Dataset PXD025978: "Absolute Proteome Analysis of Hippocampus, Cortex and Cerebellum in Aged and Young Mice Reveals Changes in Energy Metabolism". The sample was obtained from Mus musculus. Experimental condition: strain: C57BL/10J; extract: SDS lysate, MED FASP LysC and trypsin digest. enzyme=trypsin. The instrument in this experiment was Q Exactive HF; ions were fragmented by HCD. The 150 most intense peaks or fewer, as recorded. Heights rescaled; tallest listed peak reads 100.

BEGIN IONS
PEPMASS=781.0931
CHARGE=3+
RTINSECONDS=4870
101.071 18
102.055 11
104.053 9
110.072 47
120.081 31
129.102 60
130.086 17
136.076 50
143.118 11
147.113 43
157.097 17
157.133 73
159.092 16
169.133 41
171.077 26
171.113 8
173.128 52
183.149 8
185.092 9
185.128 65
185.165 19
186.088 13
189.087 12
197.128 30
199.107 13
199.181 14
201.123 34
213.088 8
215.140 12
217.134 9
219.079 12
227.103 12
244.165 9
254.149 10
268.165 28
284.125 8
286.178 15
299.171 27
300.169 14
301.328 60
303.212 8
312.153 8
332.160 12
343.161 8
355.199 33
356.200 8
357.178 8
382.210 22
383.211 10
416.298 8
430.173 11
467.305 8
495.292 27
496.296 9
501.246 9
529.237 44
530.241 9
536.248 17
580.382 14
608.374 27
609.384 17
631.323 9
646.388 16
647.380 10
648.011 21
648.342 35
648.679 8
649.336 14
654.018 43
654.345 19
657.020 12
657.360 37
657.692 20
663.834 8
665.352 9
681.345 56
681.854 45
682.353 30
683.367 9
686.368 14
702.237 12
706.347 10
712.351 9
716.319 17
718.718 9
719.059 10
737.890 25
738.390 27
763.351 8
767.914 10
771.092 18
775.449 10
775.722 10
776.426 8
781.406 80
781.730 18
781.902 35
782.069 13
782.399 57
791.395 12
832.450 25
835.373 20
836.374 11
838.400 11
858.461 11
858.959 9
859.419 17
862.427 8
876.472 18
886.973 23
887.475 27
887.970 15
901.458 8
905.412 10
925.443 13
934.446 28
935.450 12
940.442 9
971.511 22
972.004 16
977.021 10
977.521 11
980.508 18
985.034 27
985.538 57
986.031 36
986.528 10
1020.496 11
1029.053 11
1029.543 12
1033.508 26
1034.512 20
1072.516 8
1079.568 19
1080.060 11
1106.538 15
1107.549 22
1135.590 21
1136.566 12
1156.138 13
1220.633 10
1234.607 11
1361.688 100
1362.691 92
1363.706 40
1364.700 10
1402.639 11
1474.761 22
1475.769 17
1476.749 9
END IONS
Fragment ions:
y12	1361.688
y12+i	1362.691
a2	157.133
b2	185.128
y1-H2O	129.102
y18^2+i	985.538
y12^2	681.345
y1	147.113
y18^2+2i	986.031
b4-H2O	355.199
b3-H2O	268.165
y13^2+i	738.390
internal PVGQLL	608.374
y18^2	985.034
internal PVGQL	495.292
y16^2+i	887.475
internal GQL	299.171
y13^2	737.890
y16^2	886.973
internal PVGQ	382.210
y13	1474.761
y10	1135.590
imm. Q	101.071
y7	876.472
y1-NH3	130.086
y13+i	1475.769
y5	646.388
y16^2+2i	887.970
b3	286.178
y15^2	858.461
imm. E	102.055
internal PVG	254.149
y18^2+3i	986.528
internal PVGQ+i	383.211
internal PVGQL+i	496.296
y15^2+i	858.959
y3	416.298
y2	303.212
internal PEG	284.125
b4-H2O+i	356.200
Leading candidate: ALTSPVGQLLPEGTTTETEIRK
Certainty: almost certain
PTMs: none
Calculated mass: 2340.2537 Da
Error: +1.6 ppm
Matched intensity: 37%
Cleavages seen: 13 of 21
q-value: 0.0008
Protein: Sodium channel protein type 2 subunit alpha (Scn2a, B1AWN6)
Species: Mus musculus
Neutral mass: 2340.257 Da
Cleavage: one end was not made by the enzyme
Residues the ladder does not order: A1-L2, P5-V6, Q8-L9, P11-E12, G13-T15, T16-E17, T18-E19